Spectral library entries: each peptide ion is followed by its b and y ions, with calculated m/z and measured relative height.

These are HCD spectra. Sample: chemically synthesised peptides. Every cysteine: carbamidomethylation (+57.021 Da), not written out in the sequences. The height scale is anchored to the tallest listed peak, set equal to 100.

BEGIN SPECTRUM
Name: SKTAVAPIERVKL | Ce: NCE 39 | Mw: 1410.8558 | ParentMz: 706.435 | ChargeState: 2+
132.1019 ... 4 y1
216.1343 ... 67 b2
260.1969 ... 8 y2
317.1819 ... 18 b3
388.2191 ... 17 b4
487.2875 ... 6 b5
515.3664 ... 18 y4
644.4090 ... 6 y5
757.4930 ... 4 y6
854.5458 ... 100 y7
925.5829 ... 81 y8
1024.6514 ... 39 y9
1095.6885 ... 36 y10
1196.7361 ... 46 y11
END SPECTRUM

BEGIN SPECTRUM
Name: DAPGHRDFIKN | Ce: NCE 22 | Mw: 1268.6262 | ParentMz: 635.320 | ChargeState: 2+
133.0608 ... 2 y1
187.0713 ... 2 b2
261.1557 ... 15 y2
374.2398 ... 2 y3
448.7041 ... 1 b8(2+)
465.2512 ... 1 y7(2+)
478.2045 ... 1 b5
505.2462 ... 7 b9(2+)
521.3082 ... 5 y4
542.2883 ... 72 y9(2+)
569.2936 ... 100 b10(2+)
577.8069 ... 79 y10(2+)
749.3325 ... 5 b7
792.4363 ... 2 y6
896.4009 ... 3 b8
929.4952 ... 1 y7
986.5167 ... 2 y8
1009.4850 ... 16 b9
1083.5695 ... 2 y9
END SPECTRUM

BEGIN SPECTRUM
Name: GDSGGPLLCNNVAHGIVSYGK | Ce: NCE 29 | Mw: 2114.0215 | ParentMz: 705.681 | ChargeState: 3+
147.1128 ... 6 y1
173.0557 ... 15 b2
204.1343 ... 17 y2
260.0877 ... 9 b3
317.1092 ... 4 b4
367.1976 ... 11 y3
374.1306 ... 16 b5
430.7349 ... 10 y8(2+)
454.2296 ... 25 y4
466.2534 ... 3 y9(2+)
471.1834 ... 1 b6
553.2980 ... 13 y5
572.8091 ... 2 y11(2+)
584.2675 ... 7 b7
629.8306 ... 18 y12(2+)
666.3821 ... 1 y6
697.3515 ... 6 b8
709.8459 ... 100 y13(2+)
723.4036 ... 23 y7
766.3879 ... 98 y14(2+)
822.9299 ... 29 y15(2+)
860.4625 ... 19 y8
871.4564 ... 76 y16(2+)
899.9670 ... 29 y17(2+)
928.4778 ... 19 y18(2+)
931.4996 ... 28 y9
971.9938 ... 10 y19(2+)
1030.5680 ... 3 y10
1144.6110 ... 5 y11
1258.6538 ... 7 y12
1418.6846 ... 8 y13
END SPECTRUM

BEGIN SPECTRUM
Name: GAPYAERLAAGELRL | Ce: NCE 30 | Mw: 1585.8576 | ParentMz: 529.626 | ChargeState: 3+
129.0659 ... 7 b2
132.1019 ... 5 y1
226.1186 ... 6 b3
288.2030 ... 1 y2
373.1850 ... 1 b7(2+)
389.1819 ... 2 b4
401.2871 ... 12 y3
429.7271 ... 2 b8(2+)
465.2456 ... 2 b9(2+)
499.8089 ... 7 y9(2+)
530.3297 ... 15 y4
564.3302 ... 20 y10(2+)
587.3511 ... 13 y5
599.8488 ... 89 y11(2+)
658.3882 ... 15 y6
681.3804 ... 100 y12(2+)
729.4254 ... 6 y7
729.9068 ... 27 y13(2+)
842.5094 ... 1 y8
858.4468 ... 1 b8
929.4839 ... 1 b9
END SPECTRUM